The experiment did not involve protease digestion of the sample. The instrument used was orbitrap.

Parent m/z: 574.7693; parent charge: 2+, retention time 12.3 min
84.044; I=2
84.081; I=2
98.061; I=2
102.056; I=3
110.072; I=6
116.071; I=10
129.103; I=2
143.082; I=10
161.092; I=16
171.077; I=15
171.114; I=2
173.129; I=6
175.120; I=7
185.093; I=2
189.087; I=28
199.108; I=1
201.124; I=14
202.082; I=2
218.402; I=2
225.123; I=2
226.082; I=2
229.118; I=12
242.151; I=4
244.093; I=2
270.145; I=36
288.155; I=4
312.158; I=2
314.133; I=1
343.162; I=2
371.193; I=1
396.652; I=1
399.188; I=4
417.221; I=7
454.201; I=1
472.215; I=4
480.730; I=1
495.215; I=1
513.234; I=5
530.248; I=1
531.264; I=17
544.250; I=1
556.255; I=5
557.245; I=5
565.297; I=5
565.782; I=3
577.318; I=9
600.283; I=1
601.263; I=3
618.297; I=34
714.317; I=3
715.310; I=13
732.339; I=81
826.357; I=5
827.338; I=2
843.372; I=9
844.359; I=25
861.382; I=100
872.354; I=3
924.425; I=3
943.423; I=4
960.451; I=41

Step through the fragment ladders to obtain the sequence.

Taking the precursor at m/z 574.7693 with its charge of 2+, we get a neutral mass of 1147.524 Da.

The y ladder begins at 19.018 (water plus a proton) and is read from the C-terminus:
y1 175.120: +156.102 = R
y3 417.221: +242.101 = a gap, perhaps N + Q
y4 531.264: +114.043 = N
y5 618.297: +87.033 = S
y6 732.339: +114.042 = N
y7 861.382: +129.043 = E
y8 960.451: +99.069 = V
Final y -> MH+: 188.08 = a gap, perhaps G + M, or S + T

The b series goes from the N-terminus, and its starting value is a proton (1.007):
b2 189.087: +188.080 = a gap, perhaps G + M, or S + T
b3 288.155: +99.068 = V

Combined: [188.080]VENSN[242.101]R. These steps give only the mass of each gap.

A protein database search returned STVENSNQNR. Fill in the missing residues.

The gap of 188.080 is ST, calculated 188.080.
The gap of 242.101 is QN, calculated 242.102.
Calculated mass 1147.522 Da; observed 1147.524 Da.

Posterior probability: 0.99
Fragment matches:
84.044 → immonium E-18
102.056 → immonium E
161.092 → a2
171.077 → b2-18
173.129 → int. TV-28
175.120 → y1
189.087 → b2
201.124 → int. TV
202.082 → int. NS
226.082 → int. EN-18
229.118 → int. VE
244.093 → int. EN
270.145 → b3-18
288.155 → b3
343.162 → int. VEN
399.188 → b4-18
417.221 → y3
472.215 → y8-17(2+)
480.730 → y8(2+)
513.234 → b5-18
531.264 → y4
600.283 → y5-18
618.297 → y5
715.310 → y6-17
732.339 → y6
843.372 → y7-18
844.359 → y7-17
861.382 → y7
943.423 → y8-17
960.451 → y8